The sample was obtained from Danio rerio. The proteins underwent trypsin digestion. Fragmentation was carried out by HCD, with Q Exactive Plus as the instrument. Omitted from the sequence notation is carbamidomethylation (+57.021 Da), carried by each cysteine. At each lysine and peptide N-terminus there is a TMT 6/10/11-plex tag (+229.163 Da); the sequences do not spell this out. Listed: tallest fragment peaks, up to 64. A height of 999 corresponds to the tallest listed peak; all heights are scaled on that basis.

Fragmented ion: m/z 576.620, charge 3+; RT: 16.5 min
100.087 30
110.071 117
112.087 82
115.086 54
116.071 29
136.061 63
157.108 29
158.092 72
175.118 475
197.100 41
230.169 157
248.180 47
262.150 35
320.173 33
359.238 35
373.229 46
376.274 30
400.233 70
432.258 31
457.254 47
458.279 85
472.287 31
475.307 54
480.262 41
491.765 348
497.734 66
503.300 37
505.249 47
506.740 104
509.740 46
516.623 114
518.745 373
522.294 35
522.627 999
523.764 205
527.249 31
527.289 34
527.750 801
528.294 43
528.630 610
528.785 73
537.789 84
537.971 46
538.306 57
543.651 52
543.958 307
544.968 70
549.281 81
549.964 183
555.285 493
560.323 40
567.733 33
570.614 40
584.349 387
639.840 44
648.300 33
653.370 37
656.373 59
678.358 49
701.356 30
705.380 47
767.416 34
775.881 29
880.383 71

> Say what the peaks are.
imm(R-17) 112.087, y1-18 157.108, y1-17 158.092, y1 175.118, whole tag 230.169, y3 359.238, a3 475.307, b3 503.300, b8-98^2 523.764, prec-98^3 543.958, prec-64^3 555.285, b4 560.323, prec-18^3 570.614, y5 584.349, y6-98 653.370, y7-98 767.416

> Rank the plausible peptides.
SSVGM[+15.9949]RNS[+79.9663]PQALR
Chance of being right: 99%
Not ruled out: -

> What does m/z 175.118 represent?
The signal at m/z 175.118 is annotated y1: the last residue (R), charge 1+.

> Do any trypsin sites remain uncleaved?
1 missed: after R6.

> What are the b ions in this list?
b3 and b4.